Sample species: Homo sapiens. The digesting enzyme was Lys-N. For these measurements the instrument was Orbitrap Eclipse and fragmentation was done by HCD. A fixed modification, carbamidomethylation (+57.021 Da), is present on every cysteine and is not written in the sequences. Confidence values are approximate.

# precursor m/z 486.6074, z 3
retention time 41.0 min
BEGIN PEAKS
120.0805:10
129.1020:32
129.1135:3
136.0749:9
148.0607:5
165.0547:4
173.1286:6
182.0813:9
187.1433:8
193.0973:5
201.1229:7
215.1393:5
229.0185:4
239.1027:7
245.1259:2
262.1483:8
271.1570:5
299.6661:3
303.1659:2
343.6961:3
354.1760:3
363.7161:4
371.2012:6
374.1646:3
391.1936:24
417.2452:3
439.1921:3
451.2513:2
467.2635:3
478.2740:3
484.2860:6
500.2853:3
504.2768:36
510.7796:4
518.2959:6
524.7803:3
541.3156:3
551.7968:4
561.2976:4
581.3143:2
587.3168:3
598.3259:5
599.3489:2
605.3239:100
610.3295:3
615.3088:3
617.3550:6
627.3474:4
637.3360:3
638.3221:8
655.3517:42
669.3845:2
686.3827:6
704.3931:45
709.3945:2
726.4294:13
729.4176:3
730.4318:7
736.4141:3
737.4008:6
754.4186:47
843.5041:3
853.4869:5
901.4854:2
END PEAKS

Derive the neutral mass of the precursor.
With 1.00728 as the proton mass, (m/z − 1.00728) × 3 = 1456.800 Da.

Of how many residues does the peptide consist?
15 residues in total.

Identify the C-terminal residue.
S (serine).

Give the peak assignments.
262.1483,y2 +RS
391.1936,y3 +E
504.2768,y4 +I
605.3239,y5 +T
303.1659,y5++
704.3931,y6 +V
371.2012,b4
484.2860,b5 +L
271.1570,b6++ +G
598.3259,b7 +G
299.6661,b7++
655.3517,b8 +G
754.4186,b9 +V
853.4869,b10 +V
245.1259,y2-NH3
374.1646,y3-NH3
587.3168,y5-H2O
686.3827,y6-H2O
343.6961,y6-H2O++
120.0805,b3-H2O++
354.1760,b4-NH3
467.2635,b5-NH3
637.3360,b8-H2O
638.3221,b8-NH3
736.4141,b9-H2O
737.4008,b9-NH3
173.1286,int(VT-CO)
187.1433,int(TI-CO)
201.1229,int(VT)
215.1393,int(TI)
500.2853,int(TIER)
129.1135,immonium R

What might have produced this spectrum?
KAGNLGGGVVTIERS 99%

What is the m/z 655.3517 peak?
m/z 655.3517 is assigned as b8, that is, the first 8 residues (KAGNLGGG), charge 1+.

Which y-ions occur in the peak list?
y2, y3, y4, y5 and y6.